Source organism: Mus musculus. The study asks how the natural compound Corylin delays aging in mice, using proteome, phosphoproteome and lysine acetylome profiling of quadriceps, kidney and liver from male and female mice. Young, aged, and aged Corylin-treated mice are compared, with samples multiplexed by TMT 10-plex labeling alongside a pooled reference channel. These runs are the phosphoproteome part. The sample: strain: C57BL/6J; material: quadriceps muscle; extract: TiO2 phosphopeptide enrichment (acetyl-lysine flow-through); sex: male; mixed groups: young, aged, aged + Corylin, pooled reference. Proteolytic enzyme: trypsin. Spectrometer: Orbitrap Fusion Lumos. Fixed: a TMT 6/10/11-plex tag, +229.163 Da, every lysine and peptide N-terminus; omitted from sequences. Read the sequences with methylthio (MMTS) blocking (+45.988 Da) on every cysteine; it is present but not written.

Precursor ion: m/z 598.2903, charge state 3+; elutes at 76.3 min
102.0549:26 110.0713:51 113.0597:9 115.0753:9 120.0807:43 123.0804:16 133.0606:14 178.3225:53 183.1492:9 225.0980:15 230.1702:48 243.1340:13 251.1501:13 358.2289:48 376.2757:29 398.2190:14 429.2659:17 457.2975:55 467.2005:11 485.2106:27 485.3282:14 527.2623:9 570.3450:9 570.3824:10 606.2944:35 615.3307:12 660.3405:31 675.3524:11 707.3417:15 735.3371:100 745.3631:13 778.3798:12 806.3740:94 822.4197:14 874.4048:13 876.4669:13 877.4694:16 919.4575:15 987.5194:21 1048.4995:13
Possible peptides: {"QVCEALEFLHSQN": 0.99}
PTMs: only the fixed ones; Share of listed intensity explained: 71%; Cleavages seen: 9 of 12; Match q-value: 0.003; Species: Mus musculus; Measured neutral mass: 1791.849 Da; Termini: one end was not made by the enzyme
Explained peaks: b4 (735.34) | b5 (806.37) | b2 (457.30) | immonium H (110.07) | b1 (358.23) | cleaved tag (230.17) | immonium F (120.08) | b3 (606.29) | y4 (485.21) | immonium E (102.05) | int(HS) (225.10) | b6 (919.46) | a4 (707.34) | int(FLH) (398.22) | y1 (133.06) | y7 (874.40) | int(LH) (251.15) | y6 (745.36) | b7 (1048.50) | int(LE) (243.13) | a5 (778.38) | y4-H2O (467.20) | int(EFLH) (527.26)